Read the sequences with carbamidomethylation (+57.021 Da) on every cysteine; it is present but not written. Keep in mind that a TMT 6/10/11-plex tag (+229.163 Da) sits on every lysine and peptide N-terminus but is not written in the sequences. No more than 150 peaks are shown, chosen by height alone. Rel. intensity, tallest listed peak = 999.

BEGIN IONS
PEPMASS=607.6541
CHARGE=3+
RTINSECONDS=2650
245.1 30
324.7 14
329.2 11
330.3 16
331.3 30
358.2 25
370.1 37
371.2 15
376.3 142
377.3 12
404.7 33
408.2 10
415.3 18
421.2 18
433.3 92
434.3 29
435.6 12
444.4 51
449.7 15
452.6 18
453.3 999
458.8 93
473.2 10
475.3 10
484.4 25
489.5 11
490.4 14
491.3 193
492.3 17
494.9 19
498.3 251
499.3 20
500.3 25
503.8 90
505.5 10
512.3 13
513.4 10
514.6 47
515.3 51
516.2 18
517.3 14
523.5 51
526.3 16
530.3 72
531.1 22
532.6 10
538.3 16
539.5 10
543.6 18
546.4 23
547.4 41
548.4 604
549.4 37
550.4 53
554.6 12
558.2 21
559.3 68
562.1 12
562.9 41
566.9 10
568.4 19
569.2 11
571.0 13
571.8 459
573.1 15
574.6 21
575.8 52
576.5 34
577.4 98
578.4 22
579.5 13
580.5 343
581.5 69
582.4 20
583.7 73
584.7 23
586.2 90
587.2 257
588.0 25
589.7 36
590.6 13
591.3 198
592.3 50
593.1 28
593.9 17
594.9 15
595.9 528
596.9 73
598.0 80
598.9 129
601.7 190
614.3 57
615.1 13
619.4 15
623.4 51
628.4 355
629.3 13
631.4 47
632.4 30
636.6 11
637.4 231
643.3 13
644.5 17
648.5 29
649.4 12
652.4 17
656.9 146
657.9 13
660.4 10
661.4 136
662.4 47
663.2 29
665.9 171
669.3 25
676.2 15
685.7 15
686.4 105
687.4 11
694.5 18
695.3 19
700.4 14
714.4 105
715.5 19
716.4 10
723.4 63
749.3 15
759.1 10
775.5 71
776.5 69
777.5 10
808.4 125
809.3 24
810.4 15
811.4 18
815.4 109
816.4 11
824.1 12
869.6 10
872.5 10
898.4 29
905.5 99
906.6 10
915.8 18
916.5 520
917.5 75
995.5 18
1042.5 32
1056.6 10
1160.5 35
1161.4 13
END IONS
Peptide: VGNGEETPM[Oxidation]IGDK 99%
Modified residues: oxidation on M9
Monoisotopic mass: 1819.9392 Da
Precursor error: +0.7 ppm
Backbone bonds with an ion: 9 of 12
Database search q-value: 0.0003
Protein match: Peptidyl-prolyl cis-trans isomerase FKBP5 (FKBP5, Q13451)
Species: Homo sapiens
Explained peaks: 376.3 = y1, 377.3 = y1 M+1, 453.3 = y6++, 458.8 = b7++, 491.3 = y2, 492.3 = y2 M+1, 498.3 = b8-H2O++, 500.3 = b3, 503.8 = y7++, 548.4 = y3, 549.4 = y3 M+1, 571.8 = b9-H2O++, 580.5 = b9++, 601.7 = precursor-H2O+++, 628.4 = b10-H2O++, 637.4 = b10++, 656.9 = b11-H2O++, 661.4 = y4, 662.4 = y4 M+1, 665.9 = b11++, 669.3 = b5-NH3, 686.4 = b5, 687.4 = b5 M+1, 714.4 = b12-H2O++, 723.4 = b12++, 808.4 = y5, 809.3 = y5 M+1, 815.4 = b6, 816.4 = b6 M+1, 898.4 = b7-H2O, 905.5 = y6, 906.6 = y6 M+1, 916.5 = b7, 917.5 = b7 M+1, 1160.5 = b9, 1161.4 = b9 M+1

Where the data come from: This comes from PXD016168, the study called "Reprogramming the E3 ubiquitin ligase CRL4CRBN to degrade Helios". Species sampled: Homo sapiens. The sample: run type: fraction series; strain: Jurkat; material: cells; health: T-cell acute lymphoblastic leukemia cell line; time: 4 hours; tmt channels: vehicle (DMSO) x3, ALV1 1 µM, ALV2 1 µM; fraction: 3. Digestion of the proteins employed trypsin. Fragmentation by CID; spectra measured on Orbitrap Fusion Lumos. Fragment masses are of low resolution, good to about 0.5 m/z.